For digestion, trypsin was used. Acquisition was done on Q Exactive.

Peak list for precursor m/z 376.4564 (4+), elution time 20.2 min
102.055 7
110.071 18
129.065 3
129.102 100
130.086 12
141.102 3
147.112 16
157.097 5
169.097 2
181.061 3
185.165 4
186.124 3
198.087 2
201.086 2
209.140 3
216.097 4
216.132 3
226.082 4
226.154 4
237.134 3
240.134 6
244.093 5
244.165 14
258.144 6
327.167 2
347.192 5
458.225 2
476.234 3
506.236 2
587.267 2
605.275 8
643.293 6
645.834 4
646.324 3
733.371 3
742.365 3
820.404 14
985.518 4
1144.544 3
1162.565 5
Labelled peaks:
  129.10 y1-H2O
  147.11 y1
  820.40 y7
  130.09 y1-NH3
  605.28 y5
  102.06 imm. E
  258.14 y2-H2O
  347.19 y3
  1162.57 y10
  645.83 y11²⁺
  185.17 a2
  733.37 y6
  1144.54 y10-H2O
  476.23 y4
  587.27 y5-H2O
  458.23 y4-H2O
Sequences that fit:
1. VLKENVSKEEAEK | 0.99
Chemical formula: C64H111N17O24
Error: -1.5 ppm
Intensity explained: 64%
Cleavages seen: 8 of 12
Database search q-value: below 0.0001
Protein: Large ribosomal subunit protein bL12 (rplL, A0AA87NPY7)
Order taken from the database: V1-L2, E4-V6, A11-E12